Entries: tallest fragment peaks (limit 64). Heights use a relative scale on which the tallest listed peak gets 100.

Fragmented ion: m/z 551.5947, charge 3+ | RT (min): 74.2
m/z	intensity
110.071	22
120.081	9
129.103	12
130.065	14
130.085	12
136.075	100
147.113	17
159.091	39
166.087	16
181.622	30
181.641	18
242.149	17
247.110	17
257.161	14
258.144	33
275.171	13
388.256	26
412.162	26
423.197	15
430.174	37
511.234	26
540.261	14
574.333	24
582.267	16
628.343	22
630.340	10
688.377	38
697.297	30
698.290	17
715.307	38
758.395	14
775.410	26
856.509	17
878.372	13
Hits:
- EYHVADYSNWLQK, almost certain
Elemental formula: C76H105N19O23
Mass error: -0.5 ppm
Intensity explained: 75%
Neutral mass: 1651.762 Da
Explained peaks: 136.075 (imm(Y)); 159.091 (imm(W)); 688.377 (y5); 715.307 (b6); 430.174 (b3); 258.144 (y2-NH3); 697.297 (b6-H2O); 412.162 (b3-H2O); 775.410 (y6); 511.234 (b4-H2O); 388.256 (y3); 574.333 (y4); 110.071 (imm(H)); 242.149 (internal-LQ); 147.113 (y1); 582.267 (b5-H2O); 423.197 (internal-HVAD); 257.161 (y2-H2O); 275.171 (y2); 878.372 (b7); 129.103 (y1-H2O); 130.085 (y1-NH3)

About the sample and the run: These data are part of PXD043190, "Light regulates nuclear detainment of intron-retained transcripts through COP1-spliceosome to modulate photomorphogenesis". This sample is of Arabidopsis thaliana origin. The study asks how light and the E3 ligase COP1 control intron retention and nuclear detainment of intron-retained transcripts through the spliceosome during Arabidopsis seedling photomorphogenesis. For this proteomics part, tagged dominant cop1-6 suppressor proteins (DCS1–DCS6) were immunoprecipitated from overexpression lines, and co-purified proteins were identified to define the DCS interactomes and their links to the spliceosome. Conditions of this sample: genotype: DCS3 overexpression (HA tag); treatment: immunoprecipitation bait DCS3 (HA tag). Enzymatic digestion was performed using trypsin. Note that the data were acquired on Orbitrap Fusion with HCD fragmentation.